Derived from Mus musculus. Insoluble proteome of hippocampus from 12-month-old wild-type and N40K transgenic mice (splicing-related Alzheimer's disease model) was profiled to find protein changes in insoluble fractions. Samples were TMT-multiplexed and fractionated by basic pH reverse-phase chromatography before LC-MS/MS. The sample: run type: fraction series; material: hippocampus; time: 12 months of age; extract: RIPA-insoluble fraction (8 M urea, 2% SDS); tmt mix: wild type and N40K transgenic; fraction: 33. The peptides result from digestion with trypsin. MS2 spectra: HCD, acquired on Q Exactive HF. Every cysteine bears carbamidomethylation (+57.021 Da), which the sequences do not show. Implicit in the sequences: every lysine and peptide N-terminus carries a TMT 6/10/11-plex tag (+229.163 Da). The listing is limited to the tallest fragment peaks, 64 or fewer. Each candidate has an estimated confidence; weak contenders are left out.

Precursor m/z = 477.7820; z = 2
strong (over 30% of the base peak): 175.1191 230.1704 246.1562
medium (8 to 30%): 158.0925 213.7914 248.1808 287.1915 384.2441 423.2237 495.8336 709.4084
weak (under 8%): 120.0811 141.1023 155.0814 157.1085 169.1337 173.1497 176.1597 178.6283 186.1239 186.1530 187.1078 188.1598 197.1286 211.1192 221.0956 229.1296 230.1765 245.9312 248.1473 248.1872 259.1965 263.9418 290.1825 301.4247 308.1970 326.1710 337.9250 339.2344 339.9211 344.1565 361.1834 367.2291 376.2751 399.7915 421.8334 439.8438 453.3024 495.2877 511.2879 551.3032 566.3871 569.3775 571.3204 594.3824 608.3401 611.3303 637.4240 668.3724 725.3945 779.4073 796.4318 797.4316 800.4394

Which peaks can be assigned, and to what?
| m/z | ion |
|---|---|
| 175.1191 | y1 +R |
| 246.1562 | y2 +A |
| 361.1834 | y3 +D |
| 571.3204 | y5 +PL |
| 668.3724 | y6 +P |
| 287.1915 | b1 +G |
| 384.2441 | b2 +P |
| 594.3824 | b4 +PL |
| 709.4084 | b5 +D |
| 157.1085 | y1-H2O |
| 158.0925 | y1-NH3 |
| 229.1296 | y2-NH3 |
| 344.1565 | y3-NH3 |
| 259.1965 | a1 |
| 453.3024 | a3 |
| 566.3871 | a4 |
| 308.1970 | int(PPL) |
| 326.1710 | int(PLD) |
| 423.2237 | int(PPLD) |
| 230.1704 | whole tag |

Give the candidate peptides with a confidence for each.
GPPLDAR
Probability: 98%
Not ruled out: none in contention

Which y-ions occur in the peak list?
y1, y2, y3, y5 and y6.

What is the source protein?
Cleavage stimulation factor subunit 2 (Cstf2, Q8BIQ5), residues 399 to 405.